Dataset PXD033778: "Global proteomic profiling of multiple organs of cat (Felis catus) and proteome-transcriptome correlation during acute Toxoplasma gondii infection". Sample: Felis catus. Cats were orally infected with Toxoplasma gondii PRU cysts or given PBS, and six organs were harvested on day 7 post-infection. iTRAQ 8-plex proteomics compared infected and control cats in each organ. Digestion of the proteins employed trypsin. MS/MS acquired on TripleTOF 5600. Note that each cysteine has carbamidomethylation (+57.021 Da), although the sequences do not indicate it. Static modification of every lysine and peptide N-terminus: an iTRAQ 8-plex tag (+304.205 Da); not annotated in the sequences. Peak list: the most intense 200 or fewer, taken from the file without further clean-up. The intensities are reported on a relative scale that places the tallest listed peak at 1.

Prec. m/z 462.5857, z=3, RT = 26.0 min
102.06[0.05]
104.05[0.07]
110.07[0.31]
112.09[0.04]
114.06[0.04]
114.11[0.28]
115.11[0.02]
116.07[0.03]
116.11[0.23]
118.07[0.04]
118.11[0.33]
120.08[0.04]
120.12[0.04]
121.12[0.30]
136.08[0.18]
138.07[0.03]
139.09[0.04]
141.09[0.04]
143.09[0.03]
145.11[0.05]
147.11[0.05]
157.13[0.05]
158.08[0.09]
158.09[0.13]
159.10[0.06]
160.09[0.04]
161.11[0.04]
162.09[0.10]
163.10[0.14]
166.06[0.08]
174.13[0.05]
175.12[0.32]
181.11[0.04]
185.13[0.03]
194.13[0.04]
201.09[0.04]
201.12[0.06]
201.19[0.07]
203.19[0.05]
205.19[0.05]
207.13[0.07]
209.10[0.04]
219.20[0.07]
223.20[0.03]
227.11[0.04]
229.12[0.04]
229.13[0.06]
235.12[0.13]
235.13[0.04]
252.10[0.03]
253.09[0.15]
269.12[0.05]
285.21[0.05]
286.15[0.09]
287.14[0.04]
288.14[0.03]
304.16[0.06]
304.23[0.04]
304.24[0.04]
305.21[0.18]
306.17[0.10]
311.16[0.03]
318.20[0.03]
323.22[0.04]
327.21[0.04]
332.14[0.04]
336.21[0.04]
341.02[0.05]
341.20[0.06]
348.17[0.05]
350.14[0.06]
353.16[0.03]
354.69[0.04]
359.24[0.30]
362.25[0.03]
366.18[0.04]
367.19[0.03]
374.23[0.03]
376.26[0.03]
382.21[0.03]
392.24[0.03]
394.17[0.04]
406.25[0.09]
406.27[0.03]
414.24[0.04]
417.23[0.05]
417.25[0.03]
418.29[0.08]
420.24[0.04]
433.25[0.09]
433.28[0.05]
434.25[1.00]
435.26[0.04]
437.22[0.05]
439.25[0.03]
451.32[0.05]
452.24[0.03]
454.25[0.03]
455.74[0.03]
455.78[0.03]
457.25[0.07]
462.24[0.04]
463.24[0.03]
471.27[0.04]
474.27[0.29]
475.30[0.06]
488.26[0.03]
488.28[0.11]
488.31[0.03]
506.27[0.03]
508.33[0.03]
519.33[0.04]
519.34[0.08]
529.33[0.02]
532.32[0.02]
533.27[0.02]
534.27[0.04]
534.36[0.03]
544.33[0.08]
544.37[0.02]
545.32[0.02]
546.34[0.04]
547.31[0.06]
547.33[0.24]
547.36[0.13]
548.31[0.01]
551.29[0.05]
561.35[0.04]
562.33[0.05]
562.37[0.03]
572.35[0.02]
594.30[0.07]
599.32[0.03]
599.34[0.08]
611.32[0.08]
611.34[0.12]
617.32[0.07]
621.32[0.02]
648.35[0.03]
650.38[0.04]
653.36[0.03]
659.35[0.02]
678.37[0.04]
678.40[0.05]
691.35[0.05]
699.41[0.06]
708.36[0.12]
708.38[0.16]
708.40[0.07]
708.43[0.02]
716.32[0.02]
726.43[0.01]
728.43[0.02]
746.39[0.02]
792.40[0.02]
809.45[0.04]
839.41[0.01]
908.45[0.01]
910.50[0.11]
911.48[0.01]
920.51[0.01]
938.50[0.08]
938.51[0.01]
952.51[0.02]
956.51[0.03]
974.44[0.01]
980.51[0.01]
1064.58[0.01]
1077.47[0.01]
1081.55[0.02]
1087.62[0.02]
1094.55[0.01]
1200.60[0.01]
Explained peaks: 175.12: y1+; 359.24: y3+; 474.27: y4+; 611.32: y5+; 306.17: y5++; 708.38: y6+; 354.69: y6++; 839.41: y7+; 952.51: y8+; 434.25: b1+; 547.33: b2+; 678.37: b3+; 158.09: y1-NH3+; 229.13: y2-NH3+; 457.25: y4-NH3+; 229.12: y4-NH3++; 594.30: y5-NH3+; 691.35: y6-NH3+; 529.33: b2-H2O+; 406.25: a1+; 519.34: a2+; 650.38: a3+; 253.09: internal-HD; 366.18: internal-HDL; 437.22: internal-HDLA; 534.27: internal-PHDLA; 102.06: Imm-E; 104.05: Imm-M; 110.07: Imm-H; 112.09: Imm-R-NH3; 114.11: tag reporter; 115.11: tag reporter; 116.11: tag reporter; 118.11: tag reporter; 120.12: tag reporter; 121.12: tag reporter; 435.26: b1+ 13C
Best candidate: ELMPHDLAR
Confidence in the match: 99%
Formula: C53[13C]7H100N17[15N]O17S
Mass error: -6.3 ppm
Bond coverage: 7 of 8
Protein match: Trifunctional enzyme subunit beta, mitochondrial (HADHB, A0ABI7XL76)
Location: 108-116
Taxon: Felis catus